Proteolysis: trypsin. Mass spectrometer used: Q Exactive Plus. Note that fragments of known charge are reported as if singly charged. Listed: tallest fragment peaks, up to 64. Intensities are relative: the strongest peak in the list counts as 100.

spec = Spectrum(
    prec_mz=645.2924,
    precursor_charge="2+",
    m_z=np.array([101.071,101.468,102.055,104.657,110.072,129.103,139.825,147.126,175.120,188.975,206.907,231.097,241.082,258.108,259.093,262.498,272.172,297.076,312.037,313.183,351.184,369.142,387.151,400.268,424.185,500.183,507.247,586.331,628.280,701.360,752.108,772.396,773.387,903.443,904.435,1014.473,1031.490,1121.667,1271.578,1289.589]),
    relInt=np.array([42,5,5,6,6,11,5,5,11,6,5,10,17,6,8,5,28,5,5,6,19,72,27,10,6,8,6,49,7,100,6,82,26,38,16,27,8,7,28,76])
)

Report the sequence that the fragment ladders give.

At charge 2+, a precursor m/z of 645.2924 gives a neutral mass of 1288.570 Da.

y ladder from the C-terminus, baseline water + proton = 19.018:
y1 175.120: +156.102 = R
y2 272.172: +97.052 = P
y3 400.268: +128.096 = K
y ion 586.331: +186.063 = possibly W, or A + D, or E + G (order not shown)
y ion 701.360: +115.029 = possibly D
y ion 772.396: +71.036 = A
y ion 903.443: +131.047 = M
y ion 1031.490: +128.047 = Q
The last y ion falls 258.09 short of MH+, which corresponds to possibly E + E

b ladder (N-terminus first), start = proton (1.007):
b2 259.093: +258.086 = possibly E + E
b3 387.151: +128.058 = Q

Combined: <gap 258.086>QMA<gap 115.029><gap 186.063>KPR. These steps give only the mass of each gap.

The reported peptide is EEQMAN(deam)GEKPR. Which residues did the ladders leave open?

258.086: EE, 258.085 by calculation
115.029: N(deam), 115.027 by calculation
186.063: GE, 186.064 by calculation
Its calculated mass is 1288.572 Da, and the precursor gives 1288.570.

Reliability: very high, 99%
Interpreted peaks: 175.120 [y1], 272.172 [y2], 400.268 [y3], 586.331 [y5], 701.360 [y6], 351.184 [y6^2], 772.396 [y7], 903.443 [y8], 1031.490 [y9], 259.093 [b2], 387.151 [b3], 1014.473 [y9-17], 507.247 [y9-18^2], 241.082 [b2-18], 369.142 [b3-18], 500.183 [b4-18], 102.055 [a1], 231.097 [a2], 1289.589 [parent], 258.108 [int(EQ)], 101.071 [immonium Q]